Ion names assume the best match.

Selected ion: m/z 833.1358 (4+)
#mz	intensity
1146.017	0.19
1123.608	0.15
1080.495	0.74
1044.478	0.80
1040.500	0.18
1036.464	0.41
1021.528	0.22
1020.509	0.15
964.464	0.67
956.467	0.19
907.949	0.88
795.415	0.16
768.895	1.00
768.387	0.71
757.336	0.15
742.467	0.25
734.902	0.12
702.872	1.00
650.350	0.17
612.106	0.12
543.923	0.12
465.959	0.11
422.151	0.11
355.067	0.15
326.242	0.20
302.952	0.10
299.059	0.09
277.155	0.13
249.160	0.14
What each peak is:
* 249.160 = internal-LY-CO
* 277.155 = internal-LY
* 326.242 = b(3)+
* 422.151 = internal-C(cam)NF
* 702.872 = y(12)++
* 742.467 = y(6)+
* 768.387 = y(13)++
* 768.895 = y(13)++ isotope
* 964.464 = y(16)++
* 1040.500 = b(9)+
* 1044.478 = y(17)++
Potential peptides:
1. VLLYYGDTDMAC(cam)NFMMGQQFSDQLGLRR	0.90
PTMs: carbamidomethylation on C12
Chemical formula: C144H221N39O44S4
Intensity explained: 55%
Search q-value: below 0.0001
Protein's organism: Caenorhabditis elegans
Precursor neutral mass: 3328.514 Da
Order not shown by the fragments: V1-L3, Y4-D9, M10-A11, N13-M15, G17-D22, Q23-R28

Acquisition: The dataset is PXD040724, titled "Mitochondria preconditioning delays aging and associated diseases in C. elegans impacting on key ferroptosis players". The sample originates from Caenorhabditis elegans. The protease used was trypsin. Instrument: Q Exactive.